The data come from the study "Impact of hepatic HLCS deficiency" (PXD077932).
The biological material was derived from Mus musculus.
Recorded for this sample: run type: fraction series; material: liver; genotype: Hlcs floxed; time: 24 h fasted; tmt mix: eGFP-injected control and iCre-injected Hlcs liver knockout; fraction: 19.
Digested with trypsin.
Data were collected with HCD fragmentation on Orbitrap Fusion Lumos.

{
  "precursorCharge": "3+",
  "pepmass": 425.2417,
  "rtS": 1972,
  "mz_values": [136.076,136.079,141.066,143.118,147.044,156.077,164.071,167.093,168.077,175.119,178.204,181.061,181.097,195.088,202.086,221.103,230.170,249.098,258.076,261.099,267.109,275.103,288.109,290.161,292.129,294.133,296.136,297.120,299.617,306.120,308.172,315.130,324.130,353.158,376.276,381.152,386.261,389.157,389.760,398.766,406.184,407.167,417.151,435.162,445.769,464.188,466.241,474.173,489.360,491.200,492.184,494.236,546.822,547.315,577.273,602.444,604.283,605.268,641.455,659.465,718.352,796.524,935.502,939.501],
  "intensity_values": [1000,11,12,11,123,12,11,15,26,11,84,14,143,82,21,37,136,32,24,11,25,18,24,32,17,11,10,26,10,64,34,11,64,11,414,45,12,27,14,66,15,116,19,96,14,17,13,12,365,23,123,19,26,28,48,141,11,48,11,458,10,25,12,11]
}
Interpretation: YQGEHGLLK(tmt) 0.99
Modified residues: a TMT 6/10/11-plex tag on K9
Theoretical neutral mass: 1272.7029 Da
Precursor error: +0.3 ppm
Intensity explained: 71%
Protein match: CCA tRNA nucleotidyltransferase 1, mitochondrial (Trnt1, Q8K1J6)
Position in protein: 368-376
Protein's organism: Mus musculus
Residues the ladder does not order: Y1-Q2, G3-E4
Annotated peaks:
  136.076 imm. Y
  167.093 int(HG-CO)
  195.088 int(HG)
  230.170 intact tag
  249.098 int(EH-H2O)
  267.109 int(EH)
  275.103 b2-NH3
  292.129 b2
  297.120 int(QGE-H2O)
  299.617 b5-NH3++
  306.120 int(GEH-H2O)
  308.172 int(HGL)
  315.130 int(QGE)
  324.130 int(GEH)
  376.276 y1
  381.152 int(GEHG)
  398.766 y5++
  489.360 y2
  546.822 y8-H2O++
  547.315 y8-NH3++
  602.444 y3
  641.455 y4-H2O
  659.465 y4
  796.524 y5